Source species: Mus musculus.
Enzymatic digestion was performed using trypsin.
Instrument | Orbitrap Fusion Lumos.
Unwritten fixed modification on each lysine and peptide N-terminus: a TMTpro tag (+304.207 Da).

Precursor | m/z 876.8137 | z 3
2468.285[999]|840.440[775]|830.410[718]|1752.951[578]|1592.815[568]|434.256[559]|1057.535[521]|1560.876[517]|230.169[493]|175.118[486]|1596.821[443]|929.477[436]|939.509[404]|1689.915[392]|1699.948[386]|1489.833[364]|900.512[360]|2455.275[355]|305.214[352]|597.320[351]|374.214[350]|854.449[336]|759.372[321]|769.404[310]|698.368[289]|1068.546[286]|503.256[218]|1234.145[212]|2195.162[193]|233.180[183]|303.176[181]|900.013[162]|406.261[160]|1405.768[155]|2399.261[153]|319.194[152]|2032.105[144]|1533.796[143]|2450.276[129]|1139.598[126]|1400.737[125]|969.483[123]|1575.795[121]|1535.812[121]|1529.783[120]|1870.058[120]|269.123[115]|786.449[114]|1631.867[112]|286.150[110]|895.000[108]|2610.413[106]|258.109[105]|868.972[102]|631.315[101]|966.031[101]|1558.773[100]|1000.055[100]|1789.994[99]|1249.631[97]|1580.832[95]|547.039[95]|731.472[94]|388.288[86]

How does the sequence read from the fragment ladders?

At charge 3+, a precursor m/z of 876.8137 gives a neutral mass of 2627.419 Da.

From the C-terminus, the y series, with water plus one proton (19.018) as its origin:
y1 175.118: +156.100 = R
y2 303.176: +128.058 = Q
y3 374.214: +71.038 = A
y4 503.256: +129.042 = E
y5 631.315: +128.059 = Q
y6 759.372: +128.057 = Q
y7 830.410: +71.038 = A
y8 929.477: +99.067 = V
y9 1057.535: +128.058 = Q
y10 1489.833: +432.298 = K(+304.21)
y11 1560.876: +71.043 = A
y12 1689.915: +129.039 = E
y ion 2032.105: +342.190 = a gap consistent with R + W
y ion 2195.162: +163.057 = Y
Mass difference, last y ion to MH+: 433.26 = E with the terminal +304.21

For the b series, read from the N-terminus and start from a proton (1.007):
b1 434.256: +433.249 = E with the terminal +304.21
b2 597.320: +163.064 = Y
b3 698.368: +101.048 = T
b4 769.404: +71.036 = A
b5 840.440: +71.036 = A
b6 939.509: +99.069 = V
b7 1068.546: +129.037 = E
b8 1139.598: +71.052 = A
b10 1699.948: +560.350 = a gap consistent with K(+304.21) + Q
b12 1870.058: +170.110 = a gap consistent with A + V, or G + L/I

The matched peptide is EYTAAVEAKQVAQQEAQR, calculated mass 2627.416 Da.

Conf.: 99%
Explained peaks:
175.12: y1
303.18: y2
374.21: y3
503.26: y4
631.32: y5
759.37: y6
830.41: y7
929.48: y8
1057.54: y9
1489.83: y10
1560.88: y11
1689.92: y12
895.00: y13 2+
966.03: y15 2+
2032.11: y16
2195.16: y17
434.26: b1
597.32: b2
698.37: b3
769.40: b4
840.44: b5
939.51: b6
1068.55: b7
1139.60: b8
786.45: b9 2+
1699.95: b10
900.01: b11 2+
1870.06: b12
286.15: y2-NH3
406.26: a1
258.11: internal-QE
731.47: internal-AKQV
305.21: cleaved tag